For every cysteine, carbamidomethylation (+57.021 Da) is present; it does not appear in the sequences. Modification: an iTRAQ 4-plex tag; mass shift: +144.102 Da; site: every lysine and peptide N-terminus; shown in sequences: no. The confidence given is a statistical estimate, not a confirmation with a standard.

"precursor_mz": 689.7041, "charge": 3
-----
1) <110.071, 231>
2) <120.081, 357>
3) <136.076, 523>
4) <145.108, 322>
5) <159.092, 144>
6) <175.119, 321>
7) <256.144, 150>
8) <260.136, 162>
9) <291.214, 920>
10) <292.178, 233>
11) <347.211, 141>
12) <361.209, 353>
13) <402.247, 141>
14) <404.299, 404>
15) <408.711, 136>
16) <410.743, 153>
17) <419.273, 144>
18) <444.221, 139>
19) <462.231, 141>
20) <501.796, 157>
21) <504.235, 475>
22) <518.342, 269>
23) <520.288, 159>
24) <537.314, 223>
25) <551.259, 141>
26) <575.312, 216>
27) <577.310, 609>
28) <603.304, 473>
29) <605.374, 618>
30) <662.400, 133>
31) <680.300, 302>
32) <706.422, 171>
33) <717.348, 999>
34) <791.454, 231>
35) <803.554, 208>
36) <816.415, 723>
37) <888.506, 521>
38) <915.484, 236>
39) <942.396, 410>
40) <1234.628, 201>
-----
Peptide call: MNNVNVVYTPWSNLK
P(correct): 0.99
Chemical formula: C88[13C]6H147N23[15N]2O25S
Theoretical neutral mass: 2066.0863 Da
Mass error: +2.0 ppm
Source protein: Coiled-coil domain-containing protein 25 (Ccdc25, Q78PG9)
Protein positions: 85-99
Precursor neutral mass: 2066.090 Da
Stretches of unproven order: M1-N3, Y8-T9
Fragment annotation:
136.076: imm(Y)
145.108: whole tag
159.092: imm(W)
291.214: y1
404.299: y2
504.235: b3
518.342: y3
575.312: a4
603.304: b4
605.374: y4
717.348: b5
791.454: y5
816.415: b6
888.506: y6
915.484: b7

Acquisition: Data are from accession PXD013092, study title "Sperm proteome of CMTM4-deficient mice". Derived from Mus musculus. The sample: material: sperm; itraq mix: Cmtm4 knockout and wild type. Digestion of the proteins employed trypsin. Note that the instrument was Q Exactive.